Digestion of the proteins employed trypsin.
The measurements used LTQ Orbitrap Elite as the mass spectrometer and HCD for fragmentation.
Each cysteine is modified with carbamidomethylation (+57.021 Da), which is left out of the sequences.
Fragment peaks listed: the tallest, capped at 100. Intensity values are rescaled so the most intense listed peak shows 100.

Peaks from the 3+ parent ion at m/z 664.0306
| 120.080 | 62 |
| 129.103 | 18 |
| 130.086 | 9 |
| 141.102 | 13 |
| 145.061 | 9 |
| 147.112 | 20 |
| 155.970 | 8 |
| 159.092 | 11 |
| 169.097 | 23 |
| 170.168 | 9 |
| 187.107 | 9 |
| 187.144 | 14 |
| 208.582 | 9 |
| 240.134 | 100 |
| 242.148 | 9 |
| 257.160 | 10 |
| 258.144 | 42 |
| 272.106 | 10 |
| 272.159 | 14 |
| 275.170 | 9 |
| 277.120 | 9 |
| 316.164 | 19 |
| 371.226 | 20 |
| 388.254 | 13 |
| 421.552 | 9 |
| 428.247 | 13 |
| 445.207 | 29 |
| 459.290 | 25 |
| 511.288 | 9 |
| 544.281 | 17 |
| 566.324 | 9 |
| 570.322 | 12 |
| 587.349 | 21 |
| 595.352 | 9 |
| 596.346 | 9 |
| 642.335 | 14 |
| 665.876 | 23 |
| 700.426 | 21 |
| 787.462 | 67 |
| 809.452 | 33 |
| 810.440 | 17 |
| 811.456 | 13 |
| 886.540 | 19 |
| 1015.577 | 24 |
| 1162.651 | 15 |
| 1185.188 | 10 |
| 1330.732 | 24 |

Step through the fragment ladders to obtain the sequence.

The precursor m/z of 664.0306 at charge 3+ translates to a neutral mass of 1989.070 Da.

Reading from the C-terminal end, the y series starts at water plus a proton (19.018):
y1 147.112: +128.094 = K
y2 275.170: +128.058 = Q
y3 388.254: +113.084 = L/I
y4 459.290: +71.036 = A
y5 587.349: +128.059 = Q
y6 700.426: +113.077 = L/I
y7 787.462: +87.036 = S
y8 886.540: +99.078 = V
y9 1015.577: +129.037 = E
y10 1162.651: +147.074 = F
y12 1330.732: +168.081 = a gap (could be A + P, in either order)
Going from the last y ion to the whole peptide (MH+): 659.35 = a gap that this step does not resolve

In the b series, reading runs from the N-terminus and begins at a proton (1.007):
b ion 145.061: +144.054 = a gap (could be G + S, in either order)
b ion 258.144: +113.083 = L/I
b ion 371.226: +113.082 = L/I
b ion 428.247: +57.021 = G

From b 428.247, y 1330.732 and the neutral mass: 232.11 = a gap (could be M + T, in either order)

Result: (144.054 Da)LLG(232.11 Da)(168.081 Da)FEVSLQALQK, incomplete where a mass is shown. I and L are not distinguished.

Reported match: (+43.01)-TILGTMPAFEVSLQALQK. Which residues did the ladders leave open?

144.054: (+43.01)-T, 144.053 by calculation
232.11: TM, 232.088 by calculation
168.081: PA, 168.090 by calculation
Peptide mass: 1989.060 Da (calculated).

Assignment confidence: highly likely, 90%
Assigned peaks:
- 120.080: imm. F
- 129.103: y1-H2O
- 130.086: y1-NH3
- 141.102: int PA-CO
- 145.061: b1
- 147.112: y1
- 169.097: int PA
- 187.107: int VS
- 240.134: b2-H2O
- 242.148: int LQ
- 257.160: y2-H2O
- 258.144: b2
- 272.159: int LGT
- 275.170: y2
- 277.120: int FE
- 316.164: int PAF
- 371.226: b3
- 388.254: y3
- 428.247: b4
- 445.207: int PAFE
- 459.290: y4
- 511.288: b5-H2O
- 570.322: y5-NH3
- 587.349: y5
- 642.335: b6-H2O
- 665.876: y12 2+
- 700.426: y6
- 787.462: y7
- 810.440: y15 2+
- 886.540: y8
- 1015.577: y9
- 1162.651: y10
- 1330.732: y12